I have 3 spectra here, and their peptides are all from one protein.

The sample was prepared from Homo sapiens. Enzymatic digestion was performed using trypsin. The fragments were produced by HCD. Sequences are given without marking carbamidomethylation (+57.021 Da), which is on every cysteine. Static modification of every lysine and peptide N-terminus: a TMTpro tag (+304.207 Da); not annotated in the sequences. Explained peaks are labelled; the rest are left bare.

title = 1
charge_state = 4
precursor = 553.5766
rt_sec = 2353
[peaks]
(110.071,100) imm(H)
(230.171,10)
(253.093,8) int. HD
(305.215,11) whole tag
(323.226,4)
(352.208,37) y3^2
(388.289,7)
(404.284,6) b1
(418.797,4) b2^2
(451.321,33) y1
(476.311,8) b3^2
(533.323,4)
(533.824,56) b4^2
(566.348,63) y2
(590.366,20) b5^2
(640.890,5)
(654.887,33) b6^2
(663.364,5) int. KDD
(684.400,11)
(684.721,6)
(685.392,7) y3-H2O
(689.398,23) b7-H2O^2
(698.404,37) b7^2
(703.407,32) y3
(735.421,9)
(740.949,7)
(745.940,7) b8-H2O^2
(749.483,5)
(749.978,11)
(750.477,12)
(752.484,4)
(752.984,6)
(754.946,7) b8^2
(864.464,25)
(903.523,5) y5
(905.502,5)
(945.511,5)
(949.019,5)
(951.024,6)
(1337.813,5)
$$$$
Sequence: VKDDIESLHDK (99%)

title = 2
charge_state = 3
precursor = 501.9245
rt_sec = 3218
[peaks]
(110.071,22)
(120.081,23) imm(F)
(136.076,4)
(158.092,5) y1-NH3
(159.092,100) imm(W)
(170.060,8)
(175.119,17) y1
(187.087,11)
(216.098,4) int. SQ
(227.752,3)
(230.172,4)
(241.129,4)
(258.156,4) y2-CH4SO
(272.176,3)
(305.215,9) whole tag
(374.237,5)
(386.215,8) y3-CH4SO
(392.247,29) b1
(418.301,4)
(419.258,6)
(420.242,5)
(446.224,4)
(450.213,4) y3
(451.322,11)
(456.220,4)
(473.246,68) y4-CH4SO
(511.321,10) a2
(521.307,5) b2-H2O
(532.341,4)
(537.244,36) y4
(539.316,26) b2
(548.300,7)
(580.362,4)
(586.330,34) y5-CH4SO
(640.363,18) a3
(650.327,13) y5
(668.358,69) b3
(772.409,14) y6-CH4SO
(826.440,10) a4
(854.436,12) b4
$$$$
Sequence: SFEWLSQM[Oxidation]R (99%)

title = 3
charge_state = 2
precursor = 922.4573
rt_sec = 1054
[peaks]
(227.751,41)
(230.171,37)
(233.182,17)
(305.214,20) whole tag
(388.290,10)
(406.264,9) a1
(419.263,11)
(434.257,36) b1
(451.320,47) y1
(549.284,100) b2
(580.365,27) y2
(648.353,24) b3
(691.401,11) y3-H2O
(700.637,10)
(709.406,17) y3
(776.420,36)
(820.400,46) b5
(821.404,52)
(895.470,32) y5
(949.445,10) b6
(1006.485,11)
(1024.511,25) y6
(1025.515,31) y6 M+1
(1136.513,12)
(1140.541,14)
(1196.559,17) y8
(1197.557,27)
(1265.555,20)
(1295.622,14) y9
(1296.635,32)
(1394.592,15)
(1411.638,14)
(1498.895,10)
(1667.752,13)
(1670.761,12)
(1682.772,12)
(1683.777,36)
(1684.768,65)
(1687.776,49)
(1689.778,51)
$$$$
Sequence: EDVGDEGEEEK (99%)

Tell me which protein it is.
Cytoplasmic dynein 1 heavy chain 1 (DYNC1H1, Q14204).